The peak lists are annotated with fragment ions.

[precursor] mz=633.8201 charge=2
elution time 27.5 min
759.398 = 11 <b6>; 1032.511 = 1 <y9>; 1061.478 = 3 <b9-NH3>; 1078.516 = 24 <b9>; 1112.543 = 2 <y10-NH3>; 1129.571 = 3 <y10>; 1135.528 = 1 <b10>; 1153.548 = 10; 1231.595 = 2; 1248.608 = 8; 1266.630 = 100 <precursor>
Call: HPRRPDGFDGL
Posterior probability: 99%
Mods: none
Formula: C55H83N19O16
Precursor mass error: -0.7 ppm
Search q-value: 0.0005
Protein match: Mitochondrial outer membrane protein SLC25A46 (SLC25A46, Q96AG3)
Residues: 2-12
Species: Homo sapiens
Measured neutral mass: 1265.626 Da
Stretches of unproven order: R3-D6, G7-D9

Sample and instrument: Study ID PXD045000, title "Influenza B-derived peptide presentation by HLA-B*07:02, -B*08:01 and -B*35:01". Source species: Homo sapiens. Sample details: strain: C1R.B*07:02; material: B-lymphoblastoid cells; genotype: transfected with HLA-B*07:02; treatment: uninfected; extract: HLA class I peptides immunopurified with W6/32 antibody; fraction: pool 7. Take into account that no protease digestion was applied to these peptides. Recorded on Q Exactive.